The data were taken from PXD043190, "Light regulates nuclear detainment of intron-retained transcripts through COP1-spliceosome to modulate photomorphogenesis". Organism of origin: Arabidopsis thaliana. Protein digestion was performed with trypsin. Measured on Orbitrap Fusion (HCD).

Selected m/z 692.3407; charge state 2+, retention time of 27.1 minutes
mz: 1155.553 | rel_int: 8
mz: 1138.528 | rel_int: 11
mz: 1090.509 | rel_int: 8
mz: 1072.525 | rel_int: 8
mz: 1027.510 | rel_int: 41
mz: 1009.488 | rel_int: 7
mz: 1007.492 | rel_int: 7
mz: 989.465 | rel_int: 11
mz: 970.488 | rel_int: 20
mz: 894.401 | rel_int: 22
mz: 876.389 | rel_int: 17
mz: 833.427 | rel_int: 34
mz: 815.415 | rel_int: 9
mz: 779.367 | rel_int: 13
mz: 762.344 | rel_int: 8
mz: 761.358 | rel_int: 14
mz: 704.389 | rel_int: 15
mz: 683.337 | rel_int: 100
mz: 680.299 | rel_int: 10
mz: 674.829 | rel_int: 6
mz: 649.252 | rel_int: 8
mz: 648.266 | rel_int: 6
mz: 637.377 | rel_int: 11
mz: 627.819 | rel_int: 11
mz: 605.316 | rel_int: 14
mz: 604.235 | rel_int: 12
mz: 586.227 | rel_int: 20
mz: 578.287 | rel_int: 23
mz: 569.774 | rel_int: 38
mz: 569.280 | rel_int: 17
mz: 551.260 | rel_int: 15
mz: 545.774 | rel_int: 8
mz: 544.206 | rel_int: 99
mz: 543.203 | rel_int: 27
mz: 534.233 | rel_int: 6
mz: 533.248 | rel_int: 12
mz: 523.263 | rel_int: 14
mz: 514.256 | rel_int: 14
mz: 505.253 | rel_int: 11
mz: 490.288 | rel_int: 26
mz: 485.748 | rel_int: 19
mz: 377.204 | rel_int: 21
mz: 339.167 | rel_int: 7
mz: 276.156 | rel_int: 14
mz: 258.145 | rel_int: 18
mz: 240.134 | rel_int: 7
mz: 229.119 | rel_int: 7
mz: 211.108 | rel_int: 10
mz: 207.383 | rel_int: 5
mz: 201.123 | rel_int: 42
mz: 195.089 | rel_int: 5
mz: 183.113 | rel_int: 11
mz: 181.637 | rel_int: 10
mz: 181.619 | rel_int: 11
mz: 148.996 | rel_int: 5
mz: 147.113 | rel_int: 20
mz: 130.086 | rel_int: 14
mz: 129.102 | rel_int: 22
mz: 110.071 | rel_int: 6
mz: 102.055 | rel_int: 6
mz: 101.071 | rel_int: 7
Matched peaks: 147.113 -> y1, 276.156 -> y2, 377.204 -> y3, 490.288 -> y4, 605.316 -> y5, 704.389 -> y6, 833.427 -> y7, 970.488 -> y8, 485.748 -> y8++, 1027.510 -> y9, 514.256 -> y9++, 1155.553 -> y10, 578.287 -> y10++, 627.819 -> y11++, 229.119 -> b2, 551.260 -> b5, 680.299 -> b6, 779.367 -> b7, 894.401 -> b8, 1007.492 -> b9, 129.102 -> y1-H2O, 130.086 -> y1-NH3, 258.145 -> y2-H2O, 815.415 -> y7-H2O, 1009.488 -> y9-H2O, 505.253 -> y9-H2O++, 1138.528 -> y10-NH3, 569.280 -> y10-H2O++, 569.774 -> y10-NH3++, 211.108 -> b2-H2O, 339.167 -> b3-H2O, 533.248 -> b5-H2O, 534.233 -> b5-NH3, 761.358 -> b7-H2O, 762.344 -> b7-NH3, 876.389 -> b8-H2O, 989.465 -> b9-H2O, 1090.509 -> b10-H2O, 102.055 -> a1, 201.123 -> a2, 523.263 -> a5, 683.337 -> p-H2O++, 195.089 -> int. GH, 101.071 -> imm(Q), 110.071 -> imm(H)
Plausible peptides:
#1 EVQGHEVDLTEK, probability 99%
Modified residues: none | Chemical formula: C58H94N16O23 | Error: -0.7 ppm | Matched intensity: 76% | Cleavages seen: 11 of 11 | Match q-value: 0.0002 | Precursor neutral mass: 1382.667 Da | Stretches of unproven order: none